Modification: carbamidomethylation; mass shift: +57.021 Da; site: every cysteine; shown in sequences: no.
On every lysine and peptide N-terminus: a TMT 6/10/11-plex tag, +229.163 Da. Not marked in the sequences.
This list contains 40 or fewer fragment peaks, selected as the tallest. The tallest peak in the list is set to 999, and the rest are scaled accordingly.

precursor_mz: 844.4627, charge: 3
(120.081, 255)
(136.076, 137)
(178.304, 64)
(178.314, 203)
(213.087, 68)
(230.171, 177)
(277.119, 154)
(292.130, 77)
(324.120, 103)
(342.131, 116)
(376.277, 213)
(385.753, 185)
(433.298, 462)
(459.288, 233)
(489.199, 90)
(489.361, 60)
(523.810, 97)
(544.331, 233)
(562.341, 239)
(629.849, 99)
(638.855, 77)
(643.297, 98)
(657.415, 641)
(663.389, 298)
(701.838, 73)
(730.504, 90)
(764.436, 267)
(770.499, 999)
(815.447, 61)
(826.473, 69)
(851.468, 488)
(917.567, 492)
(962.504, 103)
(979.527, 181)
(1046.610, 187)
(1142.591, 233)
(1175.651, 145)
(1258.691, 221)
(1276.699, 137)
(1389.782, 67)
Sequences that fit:
- VSGAILFEETLYQSTTEGK, probability 99%
Chemical formula: C108[13C]8H185N23[15N]2O37
Backbone bonds with an ion: 15 of 18
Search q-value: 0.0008
Precursor neutral mass: 2530.366 Da
Peptide ends: one end was not made by the enzyme
Order taken from the database: V1-A4
Peak assignments: 770.499 = b6, 657.415 = b5, 917.567 = b7, 851.468 = y6, 433.298 = y2, 663.389 = y4, 764.436 = y5, 120.081 = immonium F, 562.341 = y3, 1142.591 = y8, 544.331 = b4, 1258.691 = b10-H2O, 376.277 = y1, 1046.610 = b8, 979.527 = y7, 230.171 = intact tag, 277.119 = int(FE), 1175.651 = b9, 136.076 = immonium Y, 1276.699 = b10, 962.504 = y7-NH3, 292.130 = int(YQ), 1389.782 = b11

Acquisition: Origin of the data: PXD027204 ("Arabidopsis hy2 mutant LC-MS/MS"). Organism of origin: Arabidopsis thaliana. Recorded for this sample: strain: Col-4; material: seedlings; genotype: wild type; medium: half-strength Murashige and Skoog, 1% sucrose, agar; fraction: 5. The protease here was trypsin. Recorded with HCD fragmentation (instrument: Orbitrap Fusion Lumos).